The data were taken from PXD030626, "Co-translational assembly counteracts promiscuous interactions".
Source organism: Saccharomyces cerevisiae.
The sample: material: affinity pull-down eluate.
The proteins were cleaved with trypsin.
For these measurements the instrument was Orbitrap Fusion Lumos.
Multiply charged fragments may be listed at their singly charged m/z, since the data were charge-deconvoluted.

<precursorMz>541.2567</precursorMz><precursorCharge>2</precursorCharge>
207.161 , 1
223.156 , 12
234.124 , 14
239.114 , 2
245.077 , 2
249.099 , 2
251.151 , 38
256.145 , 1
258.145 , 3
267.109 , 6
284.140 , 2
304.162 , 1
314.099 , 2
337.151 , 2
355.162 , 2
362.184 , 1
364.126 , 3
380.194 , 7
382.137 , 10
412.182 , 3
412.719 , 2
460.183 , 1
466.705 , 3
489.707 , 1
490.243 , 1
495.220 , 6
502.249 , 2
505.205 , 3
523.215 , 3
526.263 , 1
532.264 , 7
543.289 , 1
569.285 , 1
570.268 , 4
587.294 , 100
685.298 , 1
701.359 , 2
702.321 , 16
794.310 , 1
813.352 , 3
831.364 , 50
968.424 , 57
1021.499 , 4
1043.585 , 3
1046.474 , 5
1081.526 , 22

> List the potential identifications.
LHEDPWER (almost certain, 99%)

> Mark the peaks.
y4+ (587.294); y7+ (968.424); y6+ (831.364); b2+ (251.151); y5+ (702.321); a2+ (223.156); HED internal (382.137); b3+ (380.194); b4+ (495.220); HE internal (267.109); y4-NH3+ (570.268); y6-H2O+ (813.352); HED-H2O internal (364.126); HE-CO internal (239.114); PW internal (284.140); HE-H2O internal (249.099); ED internal (245.077); y3+ (490.243); y4-H2O+ (569.285); PW-CO internal (256.145); y2+ (304.162); y5-NH3+ (685.298); b3-H2O+ (362.184)

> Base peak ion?
m/z 587.294 = y4+; the last 4 residues (PWER), charge 1+.